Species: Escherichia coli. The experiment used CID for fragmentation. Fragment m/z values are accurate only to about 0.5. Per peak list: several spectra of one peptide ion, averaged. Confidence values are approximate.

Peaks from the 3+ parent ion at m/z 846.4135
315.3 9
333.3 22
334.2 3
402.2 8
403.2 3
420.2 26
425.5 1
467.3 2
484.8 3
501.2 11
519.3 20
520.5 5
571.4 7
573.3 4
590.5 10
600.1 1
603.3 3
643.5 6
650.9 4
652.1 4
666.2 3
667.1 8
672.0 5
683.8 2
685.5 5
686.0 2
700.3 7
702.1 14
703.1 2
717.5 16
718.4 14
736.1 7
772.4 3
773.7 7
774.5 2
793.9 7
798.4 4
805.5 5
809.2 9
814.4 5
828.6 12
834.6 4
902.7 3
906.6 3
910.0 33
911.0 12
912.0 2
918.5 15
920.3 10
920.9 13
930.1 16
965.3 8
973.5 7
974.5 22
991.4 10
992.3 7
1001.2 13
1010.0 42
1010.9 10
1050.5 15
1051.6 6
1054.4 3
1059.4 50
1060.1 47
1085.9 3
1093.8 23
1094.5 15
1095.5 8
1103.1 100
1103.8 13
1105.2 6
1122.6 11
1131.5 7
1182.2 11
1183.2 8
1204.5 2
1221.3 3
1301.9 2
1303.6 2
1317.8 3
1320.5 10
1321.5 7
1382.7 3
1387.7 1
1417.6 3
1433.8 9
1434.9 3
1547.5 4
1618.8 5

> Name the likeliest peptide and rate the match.
NGGTATTVSM(ox)GNGGVLLADSGAAVSGTR
Match confidence: 99%
Other contenders: -

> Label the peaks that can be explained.
315.3 → y3-18
333.3 → y3
402.2 → y4-18
403.2 → y4-18 13C
420.2 → y4
501.2 → y5-18
519.3 → y5
573.3 → y6-17
590.5 → y6
603.3 → b7
643.5 → y7-18
700.3 → y8-18
717.5 → b16^2
772.4 → b9-17
805.5 → y9
918.5 → y20^2 or b10-18
920.3 → y10
930.1 → b21-18^2
973.5 → y11-18
974.5 → b22^2 or y11-17
991.4 → y11
992.3 → y11 13C
1001.2 → b23-18^2
1010.0 → b23^2
1050.5 → b24-18^2
1059.4 → b24^2
1103.1 → b25^2
1122.6 → b26-18^2
1131.5 → b26^2
1182.2 → b27^2
1204.5 → b14-17
1303.6 → b15-17
1320.5 → b15
1321.5 → b15 13C
1433.8 → b16
1434.9 → b16 13C

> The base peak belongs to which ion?
m/z 1103.1 = b25^2; the first 25 residues (NGGTATTVSMGNGGVLLADSGAAVS), charge 2+.